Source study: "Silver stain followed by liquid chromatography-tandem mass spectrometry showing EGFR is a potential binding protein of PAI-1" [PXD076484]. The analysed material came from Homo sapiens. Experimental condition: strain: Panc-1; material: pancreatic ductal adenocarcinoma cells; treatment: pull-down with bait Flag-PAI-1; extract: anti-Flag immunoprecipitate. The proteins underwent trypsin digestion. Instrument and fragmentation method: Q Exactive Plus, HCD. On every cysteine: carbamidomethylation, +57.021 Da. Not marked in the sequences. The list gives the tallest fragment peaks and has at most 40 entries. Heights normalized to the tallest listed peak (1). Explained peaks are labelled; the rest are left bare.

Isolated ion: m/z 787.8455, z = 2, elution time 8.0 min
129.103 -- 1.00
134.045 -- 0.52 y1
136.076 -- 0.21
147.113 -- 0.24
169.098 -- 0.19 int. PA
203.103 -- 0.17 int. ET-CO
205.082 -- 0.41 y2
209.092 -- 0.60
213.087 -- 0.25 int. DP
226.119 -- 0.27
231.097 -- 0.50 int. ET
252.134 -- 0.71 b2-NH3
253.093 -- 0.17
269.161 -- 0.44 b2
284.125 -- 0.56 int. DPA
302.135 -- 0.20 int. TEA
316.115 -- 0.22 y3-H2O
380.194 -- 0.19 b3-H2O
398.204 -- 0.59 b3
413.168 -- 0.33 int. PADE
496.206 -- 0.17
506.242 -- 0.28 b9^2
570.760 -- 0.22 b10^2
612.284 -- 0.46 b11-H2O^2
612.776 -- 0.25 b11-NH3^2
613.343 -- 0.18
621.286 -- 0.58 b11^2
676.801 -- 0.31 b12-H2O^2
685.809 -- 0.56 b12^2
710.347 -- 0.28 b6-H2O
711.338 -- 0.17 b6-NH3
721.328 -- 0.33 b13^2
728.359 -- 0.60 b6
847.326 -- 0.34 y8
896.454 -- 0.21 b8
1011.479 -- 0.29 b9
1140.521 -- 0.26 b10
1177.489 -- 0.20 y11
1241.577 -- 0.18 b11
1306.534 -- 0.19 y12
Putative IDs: {"[Delta:H(2)C(2)]-NKESKDPADETEAD": "80%"}
Observed mass: 1573.676 Da